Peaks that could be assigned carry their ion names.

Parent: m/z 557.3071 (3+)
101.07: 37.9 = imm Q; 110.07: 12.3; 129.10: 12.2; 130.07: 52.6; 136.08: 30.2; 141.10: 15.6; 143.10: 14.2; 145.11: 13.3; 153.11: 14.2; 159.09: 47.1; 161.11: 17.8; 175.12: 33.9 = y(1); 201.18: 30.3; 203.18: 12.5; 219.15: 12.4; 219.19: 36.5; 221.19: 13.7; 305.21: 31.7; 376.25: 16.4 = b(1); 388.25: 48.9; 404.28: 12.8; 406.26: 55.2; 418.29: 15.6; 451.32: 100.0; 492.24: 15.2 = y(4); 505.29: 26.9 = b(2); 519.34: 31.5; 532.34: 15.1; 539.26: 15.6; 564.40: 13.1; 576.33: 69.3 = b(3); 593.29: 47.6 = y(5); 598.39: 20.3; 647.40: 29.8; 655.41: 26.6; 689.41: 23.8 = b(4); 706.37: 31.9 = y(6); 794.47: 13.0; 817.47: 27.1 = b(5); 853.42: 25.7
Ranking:
1. [iTRAQ8plex]-AEALQFLTSTER [99%]
Mods: an iTRAQ 8-plex tag on the N-terminus
Calculated monoisotopic mass: 1668.8990 Da
Share of listed intensity explained: 29%
Source protein: Uncharacterized protein (PTTT1_LOCUS40719, A0A8J9SDX5)
Protein positions: 395-406
Protein's organism: Phaeodactylum tricornutum
Order not fixed by the main ion series: S9-E11

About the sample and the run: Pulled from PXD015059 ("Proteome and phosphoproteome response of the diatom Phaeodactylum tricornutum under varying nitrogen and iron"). Sample organism: Phaeodactylum tricornutum. Sample details: material: cells. Proteolytic enzyme: trypsin. Data were collected on LTQ Orbitrap Velos.